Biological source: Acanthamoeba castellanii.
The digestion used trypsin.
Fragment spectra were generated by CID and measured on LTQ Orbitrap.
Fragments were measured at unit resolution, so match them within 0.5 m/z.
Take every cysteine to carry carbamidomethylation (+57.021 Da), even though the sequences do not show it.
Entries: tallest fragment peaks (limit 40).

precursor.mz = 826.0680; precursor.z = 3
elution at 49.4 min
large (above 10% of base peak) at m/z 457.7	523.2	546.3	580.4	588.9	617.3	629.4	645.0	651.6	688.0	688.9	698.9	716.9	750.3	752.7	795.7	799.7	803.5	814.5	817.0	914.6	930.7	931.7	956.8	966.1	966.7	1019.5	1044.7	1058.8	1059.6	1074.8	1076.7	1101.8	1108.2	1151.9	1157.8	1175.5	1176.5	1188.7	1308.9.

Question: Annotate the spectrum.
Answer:
546.3,y5
617.3,y6
803.5,y7
1044.7,y9
523.2,y9 2+
1101.8,y10
1188.7,y11
651.6,y12 2+
1019.5,b11
1076.7,b12
1175.5,b13
645.0,b14 2+
716.9,b16 2+
930.7,b19 2+
966.1,b20 2+
1151.9,b24 2+
914.6,y8-NH3
1176.5,b13 iso1

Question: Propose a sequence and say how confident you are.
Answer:
- VLDCGGSGTTAGVISGIQWAGENAR, confident

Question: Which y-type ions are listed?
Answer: y5, y6, y7, y9, y10, y11 and y12.